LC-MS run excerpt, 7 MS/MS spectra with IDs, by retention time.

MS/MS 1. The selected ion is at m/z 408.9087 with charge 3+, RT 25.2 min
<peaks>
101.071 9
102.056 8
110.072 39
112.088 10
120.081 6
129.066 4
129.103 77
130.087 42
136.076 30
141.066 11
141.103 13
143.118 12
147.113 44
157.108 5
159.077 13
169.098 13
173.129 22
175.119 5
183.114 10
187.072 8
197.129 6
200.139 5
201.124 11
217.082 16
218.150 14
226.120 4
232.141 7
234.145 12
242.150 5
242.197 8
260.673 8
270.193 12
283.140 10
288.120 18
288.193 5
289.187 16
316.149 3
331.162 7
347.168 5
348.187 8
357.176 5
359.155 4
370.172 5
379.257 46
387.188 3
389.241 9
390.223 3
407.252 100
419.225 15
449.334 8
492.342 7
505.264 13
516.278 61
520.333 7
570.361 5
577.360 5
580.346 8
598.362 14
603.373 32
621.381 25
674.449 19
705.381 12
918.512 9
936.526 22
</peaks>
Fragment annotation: 110.07: H immonium | 112.09: R-NH3 immonium | 129.10: y1-H2O | 130.09: y1-NH3 | 147.11: y1 | 159.08: internal-DA-CO | 187.07: internal-DA | 200.14: y2-H2O | 201.12: y2-NH3 | 217.08: internal-TD | 218.15: y2 | 242.20: a2 | 260.67: b4^2 | 270.19: b2 | 288.12: internal-TDA | 289.19: y3 | 316.15: internal-VTD | 359.16: internal-TDAA | 379.26: a3 | 387.19: y4-NH3 | 389.24: b3-H2O | 390.22: b3-NH3 | 407.25: b3 | 492.34: a4 | 505.26: y5 | 520.33: b4 | 603.37: b5-H2O | 621.38: b5 | 705.38: y7 | 918.51: b8-H2O | 936.53: b8
Suggested sequence: RLHLTVTDAAK
Estimated probability: 99%
Monoisotopic mass: 1223.6986 Da | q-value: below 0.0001

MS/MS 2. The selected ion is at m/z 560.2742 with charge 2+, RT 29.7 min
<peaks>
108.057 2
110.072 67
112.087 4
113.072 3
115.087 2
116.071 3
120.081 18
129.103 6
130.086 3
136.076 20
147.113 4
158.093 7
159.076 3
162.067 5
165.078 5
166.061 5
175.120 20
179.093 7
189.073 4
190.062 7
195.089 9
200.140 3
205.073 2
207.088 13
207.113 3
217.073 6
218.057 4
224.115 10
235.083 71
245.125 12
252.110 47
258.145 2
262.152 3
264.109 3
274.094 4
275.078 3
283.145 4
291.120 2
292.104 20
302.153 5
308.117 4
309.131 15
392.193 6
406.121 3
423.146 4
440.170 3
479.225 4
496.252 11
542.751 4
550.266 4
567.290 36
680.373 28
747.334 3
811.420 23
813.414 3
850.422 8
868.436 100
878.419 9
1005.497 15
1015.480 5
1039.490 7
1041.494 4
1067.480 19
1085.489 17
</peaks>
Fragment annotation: 110.07: H immonium | 112.09: R-NH3 immonium | 120.08: F immonium | 158.09: y1-NH3 | 159.08: internal-AS | 175.12: y1 | 195.09: internal-HG | 224.12: a2 | 235.08: b2-NH3 | 245.13: y2-NH3 | 252.11: b2 | 262.15: y2 | 291.12: b3-H2O | 292.10: b3-NH3 | 302.15: internal-GMI | 309.13: b3 | 392.19: y3-NH3 | 423.15: b4-NH3 | 440.17: b4 | 479.23: y4-NH3 | 496.25: y4 | 550.27: y5-NH3 | 567.29: y5 | 680.37: y6 | 811.42: y7 | 850.42: y8-H2O | 868.44: y8 | 1005.50: y9
Suggested sequence: NHGMIASFSR
Estimated probability: 99%
Monoisotopic mass: 1118.5291 Da | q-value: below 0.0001

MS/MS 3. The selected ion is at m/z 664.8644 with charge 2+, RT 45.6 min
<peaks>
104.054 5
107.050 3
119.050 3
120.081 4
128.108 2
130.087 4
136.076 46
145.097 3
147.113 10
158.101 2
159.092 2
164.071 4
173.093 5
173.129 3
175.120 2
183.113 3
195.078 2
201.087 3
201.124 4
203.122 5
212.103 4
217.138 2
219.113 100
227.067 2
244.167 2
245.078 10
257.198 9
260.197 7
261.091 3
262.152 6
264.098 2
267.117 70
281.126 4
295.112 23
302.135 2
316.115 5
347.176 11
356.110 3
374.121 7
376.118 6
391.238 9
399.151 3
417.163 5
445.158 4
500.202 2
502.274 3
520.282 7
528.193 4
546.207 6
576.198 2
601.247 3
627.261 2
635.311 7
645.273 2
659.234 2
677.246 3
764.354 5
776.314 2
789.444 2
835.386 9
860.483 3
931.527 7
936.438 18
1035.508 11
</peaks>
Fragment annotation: 175.12: y1 | 195.08: b2-NH3 | 212.10: b2 | 262.15: y2 | 281.13: b3-H2O | 789.44: y7 | 860.48: y8 | 931.53: y9
Suggested sequence: NPSVAAVLVTDSR
Estimated probability: 90%
Monoisotopic mass: 1327.7096 Da | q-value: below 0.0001
Another precursor seems to contribute: YMVTAEDEMLK/2 at m/z 665.31, with 147.11: y1 | 260.20: y2 | 295.11: b2 | 391.24: y3 | 520.28: y4 | 635.31: y5 | 764.35: y6 | 835.39: y7 | 936.44: y8 | 1035.51: y9

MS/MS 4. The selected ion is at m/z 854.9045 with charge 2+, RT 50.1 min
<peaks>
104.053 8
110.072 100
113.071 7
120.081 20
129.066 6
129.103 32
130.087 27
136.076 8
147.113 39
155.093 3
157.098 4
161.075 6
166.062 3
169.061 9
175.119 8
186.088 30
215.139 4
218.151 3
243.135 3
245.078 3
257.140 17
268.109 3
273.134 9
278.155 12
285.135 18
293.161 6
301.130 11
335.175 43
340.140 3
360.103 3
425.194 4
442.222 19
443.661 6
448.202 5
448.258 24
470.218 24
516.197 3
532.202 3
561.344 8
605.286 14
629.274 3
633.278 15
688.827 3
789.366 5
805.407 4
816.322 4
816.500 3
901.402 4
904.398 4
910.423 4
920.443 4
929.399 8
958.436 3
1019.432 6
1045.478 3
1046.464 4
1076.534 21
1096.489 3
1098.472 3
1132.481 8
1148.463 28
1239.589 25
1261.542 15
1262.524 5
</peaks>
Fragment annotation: 104.05: M immonium | 110.07: H immonium | 120.08: F immonium | 129.10: y1-H2O | 130.09: y1-NH3 | 136.08: Y immonium | 147.11: y1 | 157.10: internal-GV | 169.06: b2-NH3 | 186.09: b2 | 215.14: internal-EL-CO | 243.14: internal-EL | 245.08: internal-DE | 257.14: internal-FH-CO | 273.13: internal-HY-CO | 278.16: y2 | 285.14: internal-FH | 301.13: internal-HY | 335.18: y3 | 360.10: internal-DDE | 442.22: a4 | 448.20: internal-FHY | 448.26: y4 | 470.22: b4 | 561.34: y5 | 605.29: a5 | 633.28: b5 | 688.83: y12^2 | 789.37: b7 | 805.41: y7 | 904.40: b8 | 920.44: y8 | 1019.43: b9 | 1076.53: y10 | 1148.46: b10 | 1239.59: y11 | 1261.54: b11
Suggested sequence: GQFHYGVDDELIGMK
Estimated probability: 99%
Monoisotopic mass: 1707.7927 Da | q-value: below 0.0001

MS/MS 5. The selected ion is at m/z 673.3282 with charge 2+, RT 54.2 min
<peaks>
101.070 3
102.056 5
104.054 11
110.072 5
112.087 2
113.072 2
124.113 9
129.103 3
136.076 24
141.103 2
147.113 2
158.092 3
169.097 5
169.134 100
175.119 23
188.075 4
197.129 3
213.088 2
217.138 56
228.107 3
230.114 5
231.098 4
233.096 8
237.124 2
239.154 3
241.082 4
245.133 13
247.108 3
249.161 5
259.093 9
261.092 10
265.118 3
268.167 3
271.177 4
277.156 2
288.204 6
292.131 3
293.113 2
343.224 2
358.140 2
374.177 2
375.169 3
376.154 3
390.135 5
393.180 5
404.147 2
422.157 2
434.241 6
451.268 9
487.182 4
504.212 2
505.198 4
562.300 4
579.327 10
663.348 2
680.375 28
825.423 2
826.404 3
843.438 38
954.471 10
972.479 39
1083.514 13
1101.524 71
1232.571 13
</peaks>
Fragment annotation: 101.07: Q immonium | 102.06: E immonium | 104.05: M immonium | 112.09: R-NH3 immonium | 136.08: Y immonium | 158.09: y1-NH3 | 175.12: y1 | 217.14: a2 | 230.11: internal-TQ | 231.10: internal-EE-CO | 233.10: internal-ME-CO | 237.12: internal-YT-CO | 241.08: internal-EE-H2O | 245.13: b2 | 247.11: internal-YT-H2O | 249.16: internal-YL-CO | 259.09: internal-EE | 261.09: internal-ME | 265.12: internal-YT | 271.18: y2-NH3 | 277.16: internal-YL | 288.20: y2 | 292.13: internal-QY | 293.11: internal-EY | 374.18: b3 | 375.17: internal-YTQ-H2O | 390.14: internal-MEE | 393.18: internal-YTQ | 404.15: internal-EEY-H2O | 422.16: internal-EEY | 434.24: y3-NH3 | 451.27: y3 | 562.30: y4-NH3 | 579.33: y4 | 663.35: y5-NH3 | 680.38: y5 | 825.42: y6-H2O | 843.44: y6 | 954.47: y7-H2O | 972.48: y7 | 1083.51: y8-H2O | 1101.52: y8 | 1232.57: y9
Suggested sequence: LMEEYTQYLR
Estimated probability: 99%
Monoisotopic mass: 1344.6384 Da | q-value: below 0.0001

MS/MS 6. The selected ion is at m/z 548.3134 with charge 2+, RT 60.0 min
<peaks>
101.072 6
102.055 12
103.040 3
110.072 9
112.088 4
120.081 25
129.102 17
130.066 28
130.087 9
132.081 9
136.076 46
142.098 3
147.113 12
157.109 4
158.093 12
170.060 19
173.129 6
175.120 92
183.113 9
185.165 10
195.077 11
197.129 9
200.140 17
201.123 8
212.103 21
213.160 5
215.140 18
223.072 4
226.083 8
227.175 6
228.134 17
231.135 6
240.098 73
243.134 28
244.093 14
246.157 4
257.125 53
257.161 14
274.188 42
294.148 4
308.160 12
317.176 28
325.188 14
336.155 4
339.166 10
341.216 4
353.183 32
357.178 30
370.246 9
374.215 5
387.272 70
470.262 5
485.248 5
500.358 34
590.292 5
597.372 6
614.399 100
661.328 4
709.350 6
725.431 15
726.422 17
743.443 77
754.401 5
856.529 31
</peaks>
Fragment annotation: 101.07: Q immonium | 102.06: E immonium | 112.09: R-NH3 immonium | 157.11: y1-H2O | 158.09: y1-NH3 | 175.12: y1 | 185.17: internal-IV-CO | 200.14: internal-NI-CO | 212.10: a2 | 213.16: internal-IV | 215.14: internal-LE-CO | 223.07: b2-NH3 | 226.08: internal-EN-H2O | 227.18: internal-II | 228.13: internal-NI | 240.10: b2 | 243.13: internal-LE | 244.09: internal-EN | 257.16: y2-NH3 | 274.19: y2 | 325.19: a3 | 336.16: b3-NH3 | 339.17: internal-LEN-H2O | 341.22: internal-NII | 353.18: b3 | 357.18: internal-LEN | 370.25: y3-NH3 | 387.27: y3 | 470.26: internal-LENI | 500.36: y4 | 597.37: y5-NH3 | 614.40: y5 | 709.35: b6 | 725.43: y6-H2O | 726.42: y6-NH3 | 743.44: y6 | 856.53: y7
Suggested sequence: (-17.03)-QQLENIIVR
Estimated probability: 99%
Monoisotopic mass: 1094.6084 Da | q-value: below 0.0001

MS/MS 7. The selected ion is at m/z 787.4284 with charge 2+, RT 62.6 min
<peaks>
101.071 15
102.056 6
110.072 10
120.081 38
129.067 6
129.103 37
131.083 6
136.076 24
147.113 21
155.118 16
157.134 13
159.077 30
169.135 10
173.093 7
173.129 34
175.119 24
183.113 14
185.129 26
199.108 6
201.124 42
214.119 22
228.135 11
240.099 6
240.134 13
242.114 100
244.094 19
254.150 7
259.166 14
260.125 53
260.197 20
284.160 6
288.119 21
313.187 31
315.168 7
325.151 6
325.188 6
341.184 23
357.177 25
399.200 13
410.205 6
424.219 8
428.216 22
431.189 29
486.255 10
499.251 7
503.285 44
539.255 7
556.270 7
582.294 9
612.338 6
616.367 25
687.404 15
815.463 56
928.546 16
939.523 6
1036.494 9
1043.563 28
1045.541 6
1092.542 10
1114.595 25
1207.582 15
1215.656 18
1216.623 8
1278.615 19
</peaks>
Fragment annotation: 101.07: internal-GA-CO | 102.06: E immonium | 129.07: internal-GA | 129.10: y1-H2O | 131.08: a2 | 147.11: y1 | 157.13: internal-AI-CO | 159.08: b2 | 173.09: internal-TA | 173.13: internal-TV-CO | 183.11: internal-TV-H2O | 185.13: internal-AI | 201.12: internal-TV | 228.14: internal-IN | 242.11: b3-H2O | 244.09: internal-NE | 260.13: b3 | 260.20: y2 | 288.12: internal-TAD | 313.19: internal-IGAA | 341.18: b4-H2O | 357.18: internal-INE | 428.22: internal-AINE | 486.26: y4-NH3 | 503.29: y4 | 616.37: y5 | 687.40: y6 | 815.46: y8 | 928.55: y9 | 1043.56: y10 | 1215.66: y12
Suggested sequence: TGTVTADIGAAINELK
Estimated probability: 99%
Monoisotopic mass: 1572.8359 Da | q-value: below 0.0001

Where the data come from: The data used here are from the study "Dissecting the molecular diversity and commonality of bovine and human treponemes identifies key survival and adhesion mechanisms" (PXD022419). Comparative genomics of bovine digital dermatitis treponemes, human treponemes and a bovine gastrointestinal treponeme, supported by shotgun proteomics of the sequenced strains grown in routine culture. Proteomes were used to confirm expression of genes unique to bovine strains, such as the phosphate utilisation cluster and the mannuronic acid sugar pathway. Conditions of this sample: material: cell pellet. The digesting enzyme was trypsin. Tandem mass spectra were obtained on Q Exactive.